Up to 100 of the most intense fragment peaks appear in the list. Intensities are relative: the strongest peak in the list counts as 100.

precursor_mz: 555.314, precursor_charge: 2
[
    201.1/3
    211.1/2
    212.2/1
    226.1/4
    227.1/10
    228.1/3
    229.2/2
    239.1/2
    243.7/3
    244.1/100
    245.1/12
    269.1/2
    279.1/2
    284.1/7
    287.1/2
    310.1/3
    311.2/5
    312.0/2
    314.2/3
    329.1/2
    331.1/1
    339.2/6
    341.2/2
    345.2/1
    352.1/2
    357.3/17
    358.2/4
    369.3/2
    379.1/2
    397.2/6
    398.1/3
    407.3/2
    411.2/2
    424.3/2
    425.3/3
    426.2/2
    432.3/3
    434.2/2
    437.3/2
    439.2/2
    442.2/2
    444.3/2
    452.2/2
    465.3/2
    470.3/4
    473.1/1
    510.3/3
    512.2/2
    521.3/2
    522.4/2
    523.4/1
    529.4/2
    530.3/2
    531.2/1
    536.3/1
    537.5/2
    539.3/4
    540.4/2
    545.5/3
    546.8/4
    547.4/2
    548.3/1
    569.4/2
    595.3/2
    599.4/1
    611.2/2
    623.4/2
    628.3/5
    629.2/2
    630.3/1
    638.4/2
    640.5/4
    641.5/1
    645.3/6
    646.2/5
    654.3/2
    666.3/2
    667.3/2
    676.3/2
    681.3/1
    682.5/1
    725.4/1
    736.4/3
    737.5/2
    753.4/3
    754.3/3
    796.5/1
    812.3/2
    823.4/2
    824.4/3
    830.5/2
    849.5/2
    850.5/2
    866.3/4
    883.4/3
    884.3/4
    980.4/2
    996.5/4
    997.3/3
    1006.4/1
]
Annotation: 640.5 -> y6+, 470.3 -> b4+, 227.1 -> b2-NH3+, 452.2 -> b4-H2O+, 539.3 -> b5-H2O+, 244.1 -> y2+ or b2+, 357.3 -> y3+ or b3+, 641.5 -> y6+ isotope
Suggested sequence: ENLISPVLPQ - 99%
Elemental formula: C50H84N12O16; Matched intensity: 38%; Backbone bonds with an ion: 1 of 9; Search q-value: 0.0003; Residues whose order the peaks leave open: E1-I4, S5-Q10

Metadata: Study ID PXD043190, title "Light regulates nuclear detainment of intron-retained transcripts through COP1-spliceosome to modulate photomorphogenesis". This one is from Arabidopsis thaliana. The proteins underwent trypsin digestion. The measurements used Orbitrap Fusion as the mass spectrometer and HCD for fragmentation. Fragments were measured at unit resolution, so match them within 0.5 m/z.